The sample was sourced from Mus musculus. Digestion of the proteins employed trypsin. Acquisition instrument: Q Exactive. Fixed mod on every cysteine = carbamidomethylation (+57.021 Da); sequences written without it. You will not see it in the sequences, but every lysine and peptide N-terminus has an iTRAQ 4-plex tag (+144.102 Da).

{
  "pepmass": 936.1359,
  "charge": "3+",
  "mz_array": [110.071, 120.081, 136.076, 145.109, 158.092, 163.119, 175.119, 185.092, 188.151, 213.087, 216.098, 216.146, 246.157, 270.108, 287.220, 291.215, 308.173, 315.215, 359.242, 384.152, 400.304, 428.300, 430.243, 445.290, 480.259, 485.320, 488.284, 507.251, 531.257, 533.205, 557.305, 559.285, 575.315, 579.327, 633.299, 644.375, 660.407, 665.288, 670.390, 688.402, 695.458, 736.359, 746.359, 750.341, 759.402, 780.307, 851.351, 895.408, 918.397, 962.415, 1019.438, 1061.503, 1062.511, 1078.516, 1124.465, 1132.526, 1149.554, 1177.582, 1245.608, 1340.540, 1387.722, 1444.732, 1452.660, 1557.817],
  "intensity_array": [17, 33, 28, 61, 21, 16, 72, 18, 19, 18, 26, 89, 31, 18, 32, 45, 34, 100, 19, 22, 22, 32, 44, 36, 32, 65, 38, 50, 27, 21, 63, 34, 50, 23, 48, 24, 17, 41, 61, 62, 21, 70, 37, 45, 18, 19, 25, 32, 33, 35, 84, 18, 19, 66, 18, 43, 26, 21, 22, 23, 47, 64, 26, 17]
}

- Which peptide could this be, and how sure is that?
  - TLESLPATNSQQFILGPDQDSTGSR [0.99]

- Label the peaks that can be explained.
  1019.438: y10, 175.119: y1, 557.305: b4-H2O, 688.402: b5, 145.109: tag ion, 670.390: b5-H2O, 507.251: y5, 575.315: b4, 750.341: y7, 1132.526: y11, 488.284: b3, 962.415: y9, 120.081: imm(F), 246.157: b1, 1245.608: y12, 158.092: y1-NH3, 359.242: b2, 270.108: int GPD, 660.407: a5